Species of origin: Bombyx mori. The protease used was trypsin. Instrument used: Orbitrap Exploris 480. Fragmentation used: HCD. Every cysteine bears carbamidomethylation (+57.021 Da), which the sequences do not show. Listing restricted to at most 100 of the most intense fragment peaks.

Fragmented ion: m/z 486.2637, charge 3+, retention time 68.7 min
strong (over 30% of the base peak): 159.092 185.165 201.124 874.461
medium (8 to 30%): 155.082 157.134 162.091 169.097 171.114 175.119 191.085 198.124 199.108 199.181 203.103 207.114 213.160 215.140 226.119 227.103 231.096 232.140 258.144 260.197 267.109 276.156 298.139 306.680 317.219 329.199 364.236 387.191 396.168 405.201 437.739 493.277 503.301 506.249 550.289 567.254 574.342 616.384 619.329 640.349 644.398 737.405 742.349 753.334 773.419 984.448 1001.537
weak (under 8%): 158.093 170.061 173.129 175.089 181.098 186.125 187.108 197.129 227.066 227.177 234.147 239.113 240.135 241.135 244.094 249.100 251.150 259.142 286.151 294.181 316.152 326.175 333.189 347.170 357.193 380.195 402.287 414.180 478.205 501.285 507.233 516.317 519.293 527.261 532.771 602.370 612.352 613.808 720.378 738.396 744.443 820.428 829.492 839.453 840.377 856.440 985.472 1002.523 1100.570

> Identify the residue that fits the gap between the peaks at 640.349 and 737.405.
The gap amounts to 97.056; the matching residue is proline (P) at residue mass 97.053.

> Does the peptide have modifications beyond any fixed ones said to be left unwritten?
Negative.

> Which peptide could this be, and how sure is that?
IIHEFPTITEEK
Confidence in the match: 0.99

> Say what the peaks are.
276.156: y2, 405.201: y3, 203.103: y3++, 506.249: y4, 619.329: y5, 720.378: y6, 227.177: b2, 364.236: b3, 493.277: b4, 640.349: b5, 737.405: b6, 258.144: y2-H2O, 387.191: y3-H2O, 820.428: b7-H2O, 199.181: a2, 612.352: a5